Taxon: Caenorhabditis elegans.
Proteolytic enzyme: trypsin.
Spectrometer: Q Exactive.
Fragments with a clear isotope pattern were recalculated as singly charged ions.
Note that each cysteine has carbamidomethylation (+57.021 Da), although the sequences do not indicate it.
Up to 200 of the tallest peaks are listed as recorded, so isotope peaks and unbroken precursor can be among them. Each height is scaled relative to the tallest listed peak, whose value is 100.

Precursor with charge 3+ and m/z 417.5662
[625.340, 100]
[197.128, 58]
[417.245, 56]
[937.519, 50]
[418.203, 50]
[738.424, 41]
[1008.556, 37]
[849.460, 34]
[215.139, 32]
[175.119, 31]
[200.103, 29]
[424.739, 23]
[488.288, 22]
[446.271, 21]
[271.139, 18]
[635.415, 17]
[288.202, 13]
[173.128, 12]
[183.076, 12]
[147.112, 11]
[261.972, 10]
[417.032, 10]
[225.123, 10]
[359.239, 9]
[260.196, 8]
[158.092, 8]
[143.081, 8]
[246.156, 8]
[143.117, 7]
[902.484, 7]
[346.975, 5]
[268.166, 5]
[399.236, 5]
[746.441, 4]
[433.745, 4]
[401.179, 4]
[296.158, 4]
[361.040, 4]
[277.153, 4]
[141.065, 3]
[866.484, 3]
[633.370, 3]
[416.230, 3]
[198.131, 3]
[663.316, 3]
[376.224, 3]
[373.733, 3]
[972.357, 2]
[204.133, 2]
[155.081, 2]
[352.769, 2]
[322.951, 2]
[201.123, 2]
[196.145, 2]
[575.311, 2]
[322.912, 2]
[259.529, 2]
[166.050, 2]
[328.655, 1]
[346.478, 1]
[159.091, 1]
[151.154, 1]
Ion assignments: 143.081 -> internal-AA, 158.092 -> y1-NH3, 175.119 -> y1, 200.103 -> internal-AQ, 215.139 -> a2, 225.123 -> b2-H2O, 271.139 -> internal-AAQ, 288.202 -> y2, 296.158 -> b3-H2O, 359.239 -> y3, 424.739 -> y7-H2O++, 433.745 -> y7++, 625.340 -> y5, 738.424 -> y6, 849.460 -> y7-NH3, 866.484 -> y7, 937.519 -> y8, 1008.556 -> y9
Rank 1: ELAAQIHEALR
Match probability: 0.99
Not ruled out: nothing close
Mods: none; Elemental formula: C54H91N17O17; Share of listed intensity explained: 54%; Bonds covered: 8 of 10; From protein: DEAD-box ATP-dependent RNA helicase rde-12 (rde-12, P90897); Position in protein: 469-479; Order not shown by the fragments: E1-L2, H7-E8